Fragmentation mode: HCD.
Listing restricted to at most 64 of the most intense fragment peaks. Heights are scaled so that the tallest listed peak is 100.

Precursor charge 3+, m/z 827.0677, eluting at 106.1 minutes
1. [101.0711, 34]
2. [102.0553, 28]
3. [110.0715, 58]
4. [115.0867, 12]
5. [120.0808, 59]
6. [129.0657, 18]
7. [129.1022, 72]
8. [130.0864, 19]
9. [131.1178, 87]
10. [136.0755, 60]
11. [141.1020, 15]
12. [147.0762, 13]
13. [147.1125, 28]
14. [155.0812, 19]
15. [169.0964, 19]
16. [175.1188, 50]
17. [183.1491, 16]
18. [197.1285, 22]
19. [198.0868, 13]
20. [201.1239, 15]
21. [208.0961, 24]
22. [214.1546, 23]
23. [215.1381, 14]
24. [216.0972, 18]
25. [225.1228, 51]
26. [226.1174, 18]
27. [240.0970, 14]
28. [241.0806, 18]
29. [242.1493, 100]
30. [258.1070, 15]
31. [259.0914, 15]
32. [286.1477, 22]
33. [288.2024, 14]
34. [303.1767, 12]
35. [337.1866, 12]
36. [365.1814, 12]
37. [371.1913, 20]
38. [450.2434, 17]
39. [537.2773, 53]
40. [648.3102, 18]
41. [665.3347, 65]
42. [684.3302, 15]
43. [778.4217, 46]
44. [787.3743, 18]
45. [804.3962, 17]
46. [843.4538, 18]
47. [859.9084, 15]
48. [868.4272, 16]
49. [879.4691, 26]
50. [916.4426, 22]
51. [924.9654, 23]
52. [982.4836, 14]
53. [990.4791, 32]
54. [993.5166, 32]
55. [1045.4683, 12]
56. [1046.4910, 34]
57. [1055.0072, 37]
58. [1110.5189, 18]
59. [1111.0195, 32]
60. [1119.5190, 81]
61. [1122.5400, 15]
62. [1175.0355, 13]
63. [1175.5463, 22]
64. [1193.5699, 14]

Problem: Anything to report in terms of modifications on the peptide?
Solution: Modifications to report: none.

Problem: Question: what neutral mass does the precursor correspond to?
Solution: A neutral mass of 2478.181 Da follows from (m/z − 1.00728) × 3.

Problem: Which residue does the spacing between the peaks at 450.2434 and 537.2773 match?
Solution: Measured gap 87.0339 versus residue mass 87.0320: a match to serine (S).

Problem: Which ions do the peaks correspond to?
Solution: y1 +Q = 147.0762 | y2 +R = 303.1767 | y3 +F = 450.2434 | y4 +S = 537.2773 | y5 +Q = 665.3347 | y6 +L = 778.4217 | y7 +T = 879.4691 | y8 +N = 993.5166 | y9 +E = 1122.5400 | y10 +A = 1193.5699 | y13^2+ +REE = 804.3962 | y14^2+ +Q = 868.4272 | y15^2+ +L = 924.9654 | y16^2+ +M = 990.4791 | y17^2+ +E = 1055.0072 | y18^2+ +E = 1119.5190 | b2 +LQ = 242.1493 | b3 +E = 371.1913 | y1-18 = 129.0657 | y2-17 = 286.1477 | y5-17 = 648.3102 | y14-17^2+ = 859.9084 | y15-17^2+ = 916.4426 | y17-17^2+ = 1046.4910 | y18-18^2+ = 1110.5189 | y18-17^2+ = 1111.0195 | y19-17^2+ = 1175.0355 | b2-17 = 225.1228 | a2 = 214.1546 | int TL-18 = 197.1285 | int NT-18 = 198.0868 | int TL = 215.1381 | int NT = 216.0972 | int QE-18 = 240.0970 | int EE-18 = 241.0806 | int QE = 258.1070 | int EE = 259.0914 | imm(Q) = 101.0711 | imm(E) = 102.0553 | imm(F) = 120.0808 | y19-17^2+ isotope = 1175.5463

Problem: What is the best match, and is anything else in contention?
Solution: LQEEMLQREEAENTLQSFRQ [very strong, 99%]